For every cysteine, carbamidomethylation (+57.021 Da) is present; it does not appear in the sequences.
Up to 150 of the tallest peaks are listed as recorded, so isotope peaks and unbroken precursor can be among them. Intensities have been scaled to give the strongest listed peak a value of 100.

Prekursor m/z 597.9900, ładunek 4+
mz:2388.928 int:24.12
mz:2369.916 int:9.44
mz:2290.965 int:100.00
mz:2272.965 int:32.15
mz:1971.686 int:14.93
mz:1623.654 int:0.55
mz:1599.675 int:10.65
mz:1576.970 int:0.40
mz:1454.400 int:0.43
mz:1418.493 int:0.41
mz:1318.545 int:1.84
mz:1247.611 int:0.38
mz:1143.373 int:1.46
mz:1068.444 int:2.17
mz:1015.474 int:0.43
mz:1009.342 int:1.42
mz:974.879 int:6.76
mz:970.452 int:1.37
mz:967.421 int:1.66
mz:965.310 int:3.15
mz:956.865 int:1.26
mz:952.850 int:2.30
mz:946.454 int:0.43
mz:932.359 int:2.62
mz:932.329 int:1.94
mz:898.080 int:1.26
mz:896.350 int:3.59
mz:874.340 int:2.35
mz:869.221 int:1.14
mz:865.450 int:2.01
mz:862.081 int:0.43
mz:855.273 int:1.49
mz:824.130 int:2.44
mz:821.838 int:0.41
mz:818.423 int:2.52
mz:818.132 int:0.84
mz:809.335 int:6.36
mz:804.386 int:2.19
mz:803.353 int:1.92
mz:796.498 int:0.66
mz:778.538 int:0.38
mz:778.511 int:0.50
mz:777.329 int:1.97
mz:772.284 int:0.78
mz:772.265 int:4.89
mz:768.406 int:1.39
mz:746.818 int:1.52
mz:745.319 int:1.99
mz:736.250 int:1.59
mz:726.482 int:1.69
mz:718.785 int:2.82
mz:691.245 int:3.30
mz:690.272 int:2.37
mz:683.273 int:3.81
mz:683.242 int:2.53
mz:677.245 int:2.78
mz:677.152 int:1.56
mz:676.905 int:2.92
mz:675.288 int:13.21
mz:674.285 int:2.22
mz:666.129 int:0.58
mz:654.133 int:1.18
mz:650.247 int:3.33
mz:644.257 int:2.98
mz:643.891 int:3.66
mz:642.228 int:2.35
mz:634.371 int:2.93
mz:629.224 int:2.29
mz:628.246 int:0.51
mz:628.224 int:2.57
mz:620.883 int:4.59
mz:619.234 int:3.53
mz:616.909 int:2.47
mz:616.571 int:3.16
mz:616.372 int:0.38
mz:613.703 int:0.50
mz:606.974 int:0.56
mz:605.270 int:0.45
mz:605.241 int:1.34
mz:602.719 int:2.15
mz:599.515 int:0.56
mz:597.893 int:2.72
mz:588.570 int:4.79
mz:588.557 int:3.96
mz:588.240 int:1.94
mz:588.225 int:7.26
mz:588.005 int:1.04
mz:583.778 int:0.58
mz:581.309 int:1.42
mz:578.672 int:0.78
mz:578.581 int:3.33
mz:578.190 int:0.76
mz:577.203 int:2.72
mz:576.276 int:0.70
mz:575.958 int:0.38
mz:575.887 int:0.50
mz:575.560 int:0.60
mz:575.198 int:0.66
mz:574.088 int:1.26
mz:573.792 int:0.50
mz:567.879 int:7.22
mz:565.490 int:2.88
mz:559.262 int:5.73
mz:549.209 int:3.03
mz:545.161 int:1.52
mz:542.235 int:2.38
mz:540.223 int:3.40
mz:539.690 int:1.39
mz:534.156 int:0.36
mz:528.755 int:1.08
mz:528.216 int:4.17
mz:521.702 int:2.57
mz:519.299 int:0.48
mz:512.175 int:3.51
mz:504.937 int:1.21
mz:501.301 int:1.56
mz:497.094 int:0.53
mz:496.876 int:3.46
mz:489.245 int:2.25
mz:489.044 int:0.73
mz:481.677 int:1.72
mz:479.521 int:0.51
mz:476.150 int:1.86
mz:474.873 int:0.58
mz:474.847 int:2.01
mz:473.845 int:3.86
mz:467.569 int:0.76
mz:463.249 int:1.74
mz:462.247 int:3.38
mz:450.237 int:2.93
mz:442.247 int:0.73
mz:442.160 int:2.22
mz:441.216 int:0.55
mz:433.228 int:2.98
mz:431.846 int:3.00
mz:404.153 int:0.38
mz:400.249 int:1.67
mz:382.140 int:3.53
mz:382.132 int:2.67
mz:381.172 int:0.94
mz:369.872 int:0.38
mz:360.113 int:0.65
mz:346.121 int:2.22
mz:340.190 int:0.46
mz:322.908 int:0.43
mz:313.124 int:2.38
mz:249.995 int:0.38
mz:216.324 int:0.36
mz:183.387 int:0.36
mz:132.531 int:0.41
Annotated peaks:
  772.265 y5
  588.240 y8^2 +KFQ
  346.121 b3 +DTE
  745.319 b12^2
  809.335 b13^2 +Q
  545.161 b5-18
  1599.675 b13-18
  2388.928 p
Matches:
* DTEGCDRGWHKFQGHCY(ph)R - 60%

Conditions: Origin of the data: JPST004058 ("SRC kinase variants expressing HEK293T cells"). The sample comes from Homo sapiens. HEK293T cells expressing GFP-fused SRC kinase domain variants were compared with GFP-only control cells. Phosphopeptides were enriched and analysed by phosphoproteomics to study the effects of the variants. Experimental condition: strain: HEK293T; material: cell lysate; extract: TiO2 phosphopeptide enrichment. The protease used was trypsin.